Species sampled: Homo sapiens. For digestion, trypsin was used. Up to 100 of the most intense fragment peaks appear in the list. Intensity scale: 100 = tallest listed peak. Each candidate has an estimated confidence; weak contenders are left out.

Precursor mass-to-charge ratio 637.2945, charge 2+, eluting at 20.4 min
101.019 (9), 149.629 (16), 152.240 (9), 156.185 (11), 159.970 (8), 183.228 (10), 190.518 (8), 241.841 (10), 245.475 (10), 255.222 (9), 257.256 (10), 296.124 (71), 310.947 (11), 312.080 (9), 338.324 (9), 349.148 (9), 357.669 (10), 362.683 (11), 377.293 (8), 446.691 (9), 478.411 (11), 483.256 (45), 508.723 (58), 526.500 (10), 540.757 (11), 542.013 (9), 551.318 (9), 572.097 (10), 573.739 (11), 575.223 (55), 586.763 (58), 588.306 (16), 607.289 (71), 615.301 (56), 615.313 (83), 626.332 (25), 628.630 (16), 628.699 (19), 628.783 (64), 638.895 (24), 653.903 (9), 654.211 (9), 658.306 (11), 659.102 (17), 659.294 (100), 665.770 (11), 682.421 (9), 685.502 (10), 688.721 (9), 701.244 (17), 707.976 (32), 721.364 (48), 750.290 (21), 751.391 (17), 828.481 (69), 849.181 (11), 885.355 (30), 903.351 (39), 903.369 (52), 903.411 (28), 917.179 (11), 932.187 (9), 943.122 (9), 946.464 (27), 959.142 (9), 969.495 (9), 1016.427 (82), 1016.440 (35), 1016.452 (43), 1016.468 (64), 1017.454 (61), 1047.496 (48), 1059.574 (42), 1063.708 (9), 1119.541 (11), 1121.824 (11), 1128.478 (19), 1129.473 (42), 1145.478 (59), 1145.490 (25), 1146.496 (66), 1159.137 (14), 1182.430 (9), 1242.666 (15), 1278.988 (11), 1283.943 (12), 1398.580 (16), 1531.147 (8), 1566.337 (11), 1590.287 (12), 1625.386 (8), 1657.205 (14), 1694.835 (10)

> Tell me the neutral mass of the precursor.
Mass (neutral) 1272.574 Da, computed as (m/z − 1.00728) × 2.

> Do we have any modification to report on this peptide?
Modified: yes (phosphorylation on Y8).

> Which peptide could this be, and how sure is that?
KEIEDLQY(+79.97)R
Certainty: probable

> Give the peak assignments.
659.294 y4, 903.369 y6, 1016.440 y7, 508.723 y7 2+, 1145.490 y8, 615.301 b5, 885.355 y6-H2O, 1128.478 y8-NH3, 588.306 prec-H3PO4 2+, 628.783 prec-NH3 2+

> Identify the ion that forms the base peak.
Ion y4 is the peak at m/z 659.294: the last 4 residues (LQYR), charge 1+.